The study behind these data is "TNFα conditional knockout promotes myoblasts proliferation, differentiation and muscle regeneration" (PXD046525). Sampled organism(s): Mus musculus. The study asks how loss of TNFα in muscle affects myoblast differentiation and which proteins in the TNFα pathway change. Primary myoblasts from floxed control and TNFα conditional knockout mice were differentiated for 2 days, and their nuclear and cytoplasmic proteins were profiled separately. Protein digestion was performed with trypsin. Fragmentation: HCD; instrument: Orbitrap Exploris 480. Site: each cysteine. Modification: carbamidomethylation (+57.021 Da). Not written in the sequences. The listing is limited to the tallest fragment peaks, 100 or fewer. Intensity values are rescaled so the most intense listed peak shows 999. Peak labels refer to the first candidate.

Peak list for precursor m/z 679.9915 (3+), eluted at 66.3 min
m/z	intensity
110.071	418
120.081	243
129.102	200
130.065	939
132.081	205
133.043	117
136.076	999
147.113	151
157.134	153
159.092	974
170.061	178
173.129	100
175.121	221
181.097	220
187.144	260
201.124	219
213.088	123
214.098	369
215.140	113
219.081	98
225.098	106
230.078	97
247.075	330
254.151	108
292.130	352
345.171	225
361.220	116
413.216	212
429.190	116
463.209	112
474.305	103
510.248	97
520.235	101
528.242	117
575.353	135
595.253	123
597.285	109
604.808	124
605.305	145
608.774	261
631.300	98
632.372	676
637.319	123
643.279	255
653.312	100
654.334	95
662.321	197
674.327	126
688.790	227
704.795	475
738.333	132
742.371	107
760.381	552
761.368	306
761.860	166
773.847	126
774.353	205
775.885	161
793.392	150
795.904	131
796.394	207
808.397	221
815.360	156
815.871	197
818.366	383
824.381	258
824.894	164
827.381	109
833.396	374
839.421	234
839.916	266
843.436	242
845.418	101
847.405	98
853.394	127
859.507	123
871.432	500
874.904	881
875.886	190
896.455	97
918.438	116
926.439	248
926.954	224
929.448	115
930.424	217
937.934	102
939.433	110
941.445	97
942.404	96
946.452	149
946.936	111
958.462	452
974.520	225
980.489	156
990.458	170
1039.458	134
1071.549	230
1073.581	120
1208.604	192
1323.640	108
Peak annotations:
- immonium H, 110.071
- immonium F, 120.081
- y1-H2O, 129.102
- y1, 147.113
- immonium W, 159.092
- a2, 345.171
- y3, 413.216
- y4, 528.242
- y10²⁺, 604.808
- y10²⁺ M+1, 605.305
- y11-H2O²⁺, 653.312
- y11²⁺, 662.321
- y13²⁺, 775.885
- y14²⁺, 833.396
- y7, 871.432
- y15²⁺, 926.439
- y8-NH3, 941.445
- y8, 958.462
- y9, 1071.549
- y10, 1208.604
- y11, 1323.640
Proposed sequence: WWDNLN(deam)HLSPFVDHEK
Match confidence: good, 90%
Chemical formula: C95H128N24O27 | Calculated mass: 2036.9381 Da | Precursor error: +7.2 ppm | Matched intensity: 25% | Protein's organism: Mus musculus